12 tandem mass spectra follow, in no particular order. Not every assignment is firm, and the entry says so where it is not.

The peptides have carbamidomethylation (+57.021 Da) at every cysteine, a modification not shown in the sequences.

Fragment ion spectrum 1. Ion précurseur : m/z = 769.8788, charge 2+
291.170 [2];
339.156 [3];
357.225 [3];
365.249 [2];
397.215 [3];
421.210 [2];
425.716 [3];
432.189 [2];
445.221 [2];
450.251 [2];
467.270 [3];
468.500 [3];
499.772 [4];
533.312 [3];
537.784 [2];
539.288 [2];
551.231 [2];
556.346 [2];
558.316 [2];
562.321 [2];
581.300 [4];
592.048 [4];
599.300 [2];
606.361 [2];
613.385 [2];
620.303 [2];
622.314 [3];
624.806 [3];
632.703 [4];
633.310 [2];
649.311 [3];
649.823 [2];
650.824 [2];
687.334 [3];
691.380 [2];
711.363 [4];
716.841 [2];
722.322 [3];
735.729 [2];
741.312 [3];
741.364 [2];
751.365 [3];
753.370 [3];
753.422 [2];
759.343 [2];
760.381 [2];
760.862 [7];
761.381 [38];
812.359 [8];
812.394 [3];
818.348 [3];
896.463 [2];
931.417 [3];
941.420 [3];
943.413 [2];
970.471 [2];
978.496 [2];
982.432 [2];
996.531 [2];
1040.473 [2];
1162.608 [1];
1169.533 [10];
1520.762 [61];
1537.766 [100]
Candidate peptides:
- QIKDIEASFEACK (tentative, 60%)
Assignments: 467.270 (b4-H2O), 581.300 (b10 2+), 649.311 (y11 2+), 741.312 (y6), 760.862 (prec-H2O 2+), 761.381 (prec-NH3 2+), 812.359 (y7), 941.420 (y8), 1169.533 (y10)

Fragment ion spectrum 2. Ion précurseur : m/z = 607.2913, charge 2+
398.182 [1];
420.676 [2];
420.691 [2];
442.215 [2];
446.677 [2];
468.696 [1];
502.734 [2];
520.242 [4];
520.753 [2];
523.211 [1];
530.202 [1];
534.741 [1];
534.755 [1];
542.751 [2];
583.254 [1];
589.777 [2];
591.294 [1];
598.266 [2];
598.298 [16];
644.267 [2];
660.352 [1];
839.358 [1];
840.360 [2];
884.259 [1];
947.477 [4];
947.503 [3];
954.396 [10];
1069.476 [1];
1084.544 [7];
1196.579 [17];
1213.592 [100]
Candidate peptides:
- EHCREQNIK (good, 85%)
Assignments: 420.676 (b6 2+), 468.696 (b7-H2O 2+), 947.477 (y7), 954.396 (b7), 1084.544 (y8)

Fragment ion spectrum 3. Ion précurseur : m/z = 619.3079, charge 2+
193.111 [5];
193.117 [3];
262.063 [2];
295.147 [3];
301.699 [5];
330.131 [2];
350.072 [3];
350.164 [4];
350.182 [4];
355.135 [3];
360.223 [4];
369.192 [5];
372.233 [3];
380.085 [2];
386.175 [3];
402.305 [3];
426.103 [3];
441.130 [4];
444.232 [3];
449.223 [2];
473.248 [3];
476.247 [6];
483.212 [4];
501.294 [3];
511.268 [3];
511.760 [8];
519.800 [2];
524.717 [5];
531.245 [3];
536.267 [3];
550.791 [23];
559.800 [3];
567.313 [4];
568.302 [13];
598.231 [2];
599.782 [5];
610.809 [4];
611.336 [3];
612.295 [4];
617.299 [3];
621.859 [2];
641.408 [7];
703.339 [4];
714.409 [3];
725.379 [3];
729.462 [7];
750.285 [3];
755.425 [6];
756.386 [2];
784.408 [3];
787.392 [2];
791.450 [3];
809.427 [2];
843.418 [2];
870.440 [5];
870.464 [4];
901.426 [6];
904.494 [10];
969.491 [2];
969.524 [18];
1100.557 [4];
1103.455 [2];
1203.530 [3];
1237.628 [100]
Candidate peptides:
- HMVDDKIHSR (good, 90%)
Assignments: 350.164 (b3-H2O), 476.247 (y8-H2O 2+), 483.212 (b4), 550.791 (y9 2+), 598.231 (b5), 610.809 (prec-NH3 2+), 755.425 (y6), 870.440 (y7), 969.524 (y8), 1100.557 (y9)

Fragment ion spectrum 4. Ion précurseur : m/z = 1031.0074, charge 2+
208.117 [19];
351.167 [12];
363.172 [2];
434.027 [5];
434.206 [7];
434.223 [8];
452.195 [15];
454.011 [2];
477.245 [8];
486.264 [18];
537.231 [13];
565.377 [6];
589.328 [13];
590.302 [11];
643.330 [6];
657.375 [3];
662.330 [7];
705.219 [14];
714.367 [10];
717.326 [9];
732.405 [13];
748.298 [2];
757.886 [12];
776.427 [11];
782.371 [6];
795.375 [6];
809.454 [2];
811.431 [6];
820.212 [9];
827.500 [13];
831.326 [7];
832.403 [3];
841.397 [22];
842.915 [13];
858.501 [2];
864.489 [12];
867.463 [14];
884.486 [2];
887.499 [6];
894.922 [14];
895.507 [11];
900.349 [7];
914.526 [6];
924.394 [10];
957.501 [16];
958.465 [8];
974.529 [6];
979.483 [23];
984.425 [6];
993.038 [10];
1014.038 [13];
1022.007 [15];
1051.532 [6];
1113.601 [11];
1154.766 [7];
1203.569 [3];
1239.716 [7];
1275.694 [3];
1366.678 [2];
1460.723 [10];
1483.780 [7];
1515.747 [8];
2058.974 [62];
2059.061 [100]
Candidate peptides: unknown

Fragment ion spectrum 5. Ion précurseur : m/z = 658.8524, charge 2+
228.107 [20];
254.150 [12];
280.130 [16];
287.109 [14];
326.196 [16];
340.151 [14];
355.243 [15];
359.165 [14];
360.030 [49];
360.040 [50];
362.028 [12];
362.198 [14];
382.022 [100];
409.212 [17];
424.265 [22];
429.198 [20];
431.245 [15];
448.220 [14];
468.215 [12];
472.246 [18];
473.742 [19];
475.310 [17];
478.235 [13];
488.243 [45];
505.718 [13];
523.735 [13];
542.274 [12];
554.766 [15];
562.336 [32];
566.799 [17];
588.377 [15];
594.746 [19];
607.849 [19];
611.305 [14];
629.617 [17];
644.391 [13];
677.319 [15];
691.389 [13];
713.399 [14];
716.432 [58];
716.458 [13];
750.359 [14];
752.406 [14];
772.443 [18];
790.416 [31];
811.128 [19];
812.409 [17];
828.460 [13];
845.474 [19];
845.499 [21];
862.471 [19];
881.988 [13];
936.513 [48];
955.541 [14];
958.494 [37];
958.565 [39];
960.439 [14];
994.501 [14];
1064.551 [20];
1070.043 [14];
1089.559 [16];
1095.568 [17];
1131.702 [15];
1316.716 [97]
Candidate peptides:
- ETQIEQLISQK (fair, 65%)
Assignments: 359.165 (b3), 362.198 (y3), 472.246 (b4), 588.377 (y5), 716.432 (y6), 828.460 (y7-NH3), 845.474 (y7), 958.565 (y8), 1316.716 (prec)

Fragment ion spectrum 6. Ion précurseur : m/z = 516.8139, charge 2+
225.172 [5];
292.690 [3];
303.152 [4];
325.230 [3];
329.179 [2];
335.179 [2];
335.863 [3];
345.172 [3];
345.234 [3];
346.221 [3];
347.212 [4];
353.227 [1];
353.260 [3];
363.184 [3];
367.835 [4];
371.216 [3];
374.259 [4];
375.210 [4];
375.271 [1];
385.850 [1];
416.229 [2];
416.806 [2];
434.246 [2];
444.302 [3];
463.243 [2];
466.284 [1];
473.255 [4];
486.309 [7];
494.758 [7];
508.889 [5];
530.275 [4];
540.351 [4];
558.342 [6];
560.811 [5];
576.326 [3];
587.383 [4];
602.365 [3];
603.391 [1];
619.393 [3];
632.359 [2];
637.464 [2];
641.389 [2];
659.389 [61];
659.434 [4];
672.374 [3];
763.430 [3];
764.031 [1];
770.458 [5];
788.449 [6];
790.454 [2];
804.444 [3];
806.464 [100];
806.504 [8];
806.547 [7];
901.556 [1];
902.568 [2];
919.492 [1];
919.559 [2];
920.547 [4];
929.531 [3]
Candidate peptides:
- IIFGGTVIGR (speculative, 35%)
Assignments: 444.302 (y4), 602.365 (y6), 659.389 (y7), 788.449 (y8-H2O), 806.464 (y8)

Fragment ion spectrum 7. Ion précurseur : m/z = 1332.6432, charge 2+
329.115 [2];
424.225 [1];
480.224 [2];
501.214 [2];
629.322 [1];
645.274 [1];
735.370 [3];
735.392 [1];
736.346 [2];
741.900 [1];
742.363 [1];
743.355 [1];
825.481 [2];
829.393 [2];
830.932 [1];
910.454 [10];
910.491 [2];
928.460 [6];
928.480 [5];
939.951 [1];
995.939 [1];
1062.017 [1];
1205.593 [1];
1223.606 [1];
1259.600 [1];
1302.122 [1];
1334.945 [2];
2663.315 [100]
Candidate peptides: no confident match

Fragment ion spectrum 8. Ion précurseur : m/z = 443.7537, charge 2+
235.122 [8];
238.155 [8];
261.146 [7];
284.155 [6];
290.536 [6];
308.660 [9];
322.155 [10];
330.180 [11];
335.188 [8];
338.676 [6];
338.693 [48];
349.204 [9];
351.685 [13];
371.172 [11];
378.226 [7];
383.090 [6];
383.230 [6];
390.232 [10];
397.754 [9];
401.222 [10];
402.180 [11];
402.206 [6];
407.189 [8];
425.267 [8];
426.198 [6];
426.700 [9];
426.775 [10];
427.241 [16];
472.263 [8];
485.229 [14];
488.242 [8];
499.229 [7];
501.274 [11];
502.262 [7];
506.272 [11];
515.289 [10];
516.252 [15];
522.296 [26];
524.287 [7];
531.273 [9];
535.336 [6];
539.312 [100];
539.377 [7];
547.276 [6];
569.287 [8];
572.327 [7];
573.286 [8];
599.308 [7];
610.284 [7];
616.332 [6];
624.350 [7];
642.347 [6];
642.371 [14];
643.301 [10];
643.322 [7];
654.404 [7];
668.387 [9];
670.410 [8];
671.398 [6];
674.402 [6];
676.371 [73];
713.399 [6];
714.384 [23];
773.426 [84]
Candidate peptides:
- IPHNHLR (good, 85%)
Assignments: 330.180 (y5-NH3 2+), 338.693 (y5 2+), 425.267 (y3), 539.312 (y4), 599.308 (b5), 676.371 (y5), 773.426 (y6)

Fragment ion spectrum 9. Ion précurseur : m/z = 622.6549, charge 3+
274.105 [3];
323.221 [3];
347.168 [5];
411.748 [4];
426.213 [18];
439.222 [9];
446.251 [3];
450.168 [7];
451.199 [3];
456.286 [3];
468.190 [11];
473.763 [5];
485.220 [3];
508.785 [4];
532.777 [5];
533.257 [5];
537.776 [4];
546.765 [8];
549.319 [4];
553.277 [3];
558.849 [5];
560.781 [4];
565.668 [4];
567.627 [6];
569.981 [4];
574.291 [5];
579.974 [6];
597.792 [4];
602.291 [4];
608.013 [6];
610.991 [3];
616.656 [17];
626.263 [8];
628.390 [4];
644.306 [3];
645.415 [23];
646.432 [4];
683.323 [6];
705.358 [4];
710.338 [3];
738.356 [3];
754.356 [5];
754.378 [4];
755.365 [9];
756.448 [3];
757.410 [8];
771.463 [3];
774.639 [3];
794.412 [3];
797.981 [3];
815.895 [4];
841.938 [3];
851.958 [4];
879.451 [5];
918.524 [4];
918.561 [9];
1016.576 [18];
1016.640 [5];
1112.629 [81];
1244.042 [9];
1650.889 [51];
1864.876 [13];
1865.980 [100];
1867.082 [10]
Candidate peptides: no peptide assigned

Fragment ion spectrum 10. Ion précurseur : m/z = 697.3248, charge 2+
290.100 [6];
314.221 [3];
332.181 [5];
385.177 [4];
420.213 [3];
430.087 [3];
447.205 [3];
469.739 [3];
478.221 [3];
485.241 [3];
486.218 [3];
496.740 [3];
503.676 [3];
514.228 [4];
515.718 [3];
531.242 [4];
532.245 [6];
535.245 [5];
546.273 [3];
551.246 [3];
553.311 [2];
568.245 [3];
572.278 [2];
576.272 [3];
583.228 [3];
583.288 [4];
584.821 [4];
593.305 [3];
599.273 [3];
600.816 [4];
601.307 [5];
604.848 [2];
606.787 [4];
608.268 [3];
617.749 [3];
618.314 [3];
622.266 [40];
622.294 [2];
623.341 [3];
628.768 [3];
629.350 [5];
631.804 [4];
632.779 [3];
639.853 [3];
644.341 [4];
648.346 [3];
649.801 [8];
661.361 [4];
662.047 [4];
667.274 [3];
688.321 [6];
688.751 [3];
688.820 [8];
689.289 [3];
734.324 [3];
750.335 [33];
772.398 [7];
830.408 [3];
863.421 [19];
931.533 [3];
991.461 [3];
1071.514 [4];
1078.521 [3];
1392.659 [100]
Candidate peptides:
- LSDSQLQSCEAR (fair, 65%)
Assignments: 290.100 (SDS internal), 385.177 (b4-H2O), 514.228 (b5-NH3), 531.242 (b5), 622.266 (y5), 644.341 (b6), 688.321 (prec-H2O 2+), 688.820 (prec-NH3 2+), 750.335 (y6), 772.398 (b7), 863.421 (y7), 991.461 (y8), 1078.521 (y9)

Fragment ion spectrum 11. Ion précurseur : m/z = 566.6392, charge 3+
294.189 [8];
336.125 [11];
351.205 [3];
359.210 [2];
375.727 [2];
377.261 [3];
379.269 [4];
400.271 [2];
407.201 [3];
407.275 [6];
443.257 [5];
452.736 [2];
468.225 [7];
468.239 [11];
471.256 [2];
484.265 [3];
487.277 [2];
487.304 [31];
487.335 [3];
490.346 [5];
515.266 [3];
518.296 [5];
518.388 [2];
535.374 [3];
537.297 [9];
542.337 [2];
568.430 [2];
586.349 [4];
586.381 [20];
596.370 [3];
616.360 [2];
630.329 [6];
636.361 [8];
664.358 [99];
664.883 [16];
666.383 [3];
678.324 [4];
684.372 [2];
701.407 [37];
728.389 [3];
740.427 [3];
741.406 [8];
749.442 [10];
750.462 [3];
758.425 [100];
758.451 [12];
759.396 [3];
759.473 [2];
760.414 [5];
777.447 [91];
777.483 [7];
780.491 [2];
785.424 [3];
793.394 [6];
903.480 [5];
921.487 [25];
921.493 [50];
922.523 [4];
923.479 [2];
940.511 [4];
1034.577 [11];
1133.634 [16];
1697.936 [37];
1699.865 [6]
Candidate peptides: no confident match

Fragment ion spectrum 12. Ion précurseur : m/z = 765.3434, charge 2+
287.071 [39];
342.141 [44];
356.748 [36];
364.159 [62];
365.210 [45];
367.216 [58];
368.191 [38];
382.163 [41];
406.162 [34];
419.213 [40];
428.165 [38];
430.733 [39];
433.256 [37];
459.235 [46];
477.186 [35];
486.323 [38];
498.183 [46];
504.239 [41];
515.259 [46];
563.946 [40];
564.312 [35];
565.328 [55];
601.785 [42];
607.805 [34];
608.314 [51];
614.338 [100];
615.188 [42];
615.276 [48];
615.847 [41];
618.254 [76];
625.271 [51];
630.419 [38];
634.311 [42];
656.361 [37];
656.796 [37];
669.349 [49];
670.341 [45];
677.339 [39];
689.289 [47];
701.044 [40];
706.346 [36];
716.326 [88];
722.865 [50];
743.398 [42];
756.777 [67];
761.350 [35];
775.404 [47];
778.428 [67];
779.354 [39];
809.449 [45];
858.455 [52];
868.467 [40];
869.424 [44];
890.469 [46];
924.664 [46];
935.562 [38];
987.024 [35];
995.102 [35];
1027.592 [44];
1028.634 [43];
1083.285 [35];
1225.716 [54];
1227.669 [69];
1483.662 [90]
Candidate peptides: unknown

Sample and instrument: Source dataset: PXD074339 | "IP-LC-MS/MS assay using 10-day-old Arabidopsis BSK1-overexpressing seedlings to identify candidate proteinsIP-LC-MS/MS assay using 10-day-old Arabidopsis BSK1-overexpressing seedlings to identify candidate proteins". The biological source of the sample is Arabidopsis thaliana. Recorded for this sample: material: seedlings; time: 10 days; extract: anti-GFP immunoprecipitation. The digestion used trypsin. Peptides were fragmented with CID and the spectra were recorded on timsTOF Pro.